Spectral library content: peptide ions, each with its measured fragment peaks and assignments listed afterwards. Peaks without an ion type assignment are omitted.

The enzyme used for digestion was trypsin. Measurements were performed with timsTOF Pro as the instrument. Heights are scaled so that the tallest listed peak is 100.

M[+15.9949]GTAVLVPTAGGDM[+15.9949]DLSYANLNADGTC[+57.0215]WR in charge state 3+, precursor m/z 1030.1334
448.223; 4% a5 / 476.214; 14% b5 / 521.235; 5% y3 / 561.306; 2% a6 /
571.286; 5% b6-H2O / 589.300; 27% b6 / 604.272; 3% y4-H2O / 624.369; 15% b7-CH4SO /
660.376; 12% a7 / 670.357; 28% b7-H2O / 679.293; 9% y5 / 688.367; 100% b7 /
785.433; 2% b8 / 794.327; 20% y6 / 865.362; 12% y7 / 943.382; 5% y16-NH3²⁺ /
957.500; 7% b10 / 962.390; 8% y8-NH3 / 979.399; 28% y8 / 1014.522; 4% b11 /
1189.506; 6% y10-NH3 / 1206.528; 15% y10 / 1242.030; 3% y23-NH3²⁺ / 1277.564; 8% y11 /
1422.611; 6% y12-H2O / 1527.657; 9% y13 / 2109.975; 5% b21 / 2202.933; 4% y20 /
2401.005; 99% y22 / 2613.155; 14% y24
Confidence: 99%

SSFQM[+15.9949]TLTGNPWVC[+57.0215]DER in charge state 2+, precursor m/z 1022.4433
304.161; 9% y2 / 419.185; 14% y3 / 432.183; 8% b4-H2O / 450.195; 12% b4 /
562.187; 10% y4-NH3 / 579.213; 100% y4 / 597.231; 17% b5 / 678.283; 28% y5 /
680.265; 11% b6-H2O / 698.276; 23% b6 / 793.350; 22% b7-H2O / 811.368; 29% b7 /
852.874; 5% y14-H2O²⁺ / 864.364; 9% y6 / 912.411; 21% b8 / 951.436; 5% b9-H2O /
961.415; 97% y7 / 969.429; 18% b9 / 1075.453; 20% y8 / 1083.471; 46% b10 /
1132.474; 46% y9 / 1233.531; 40% y10 / 1346.609; 17% y11 / 1465.679; 5% b13
Confidence: 99%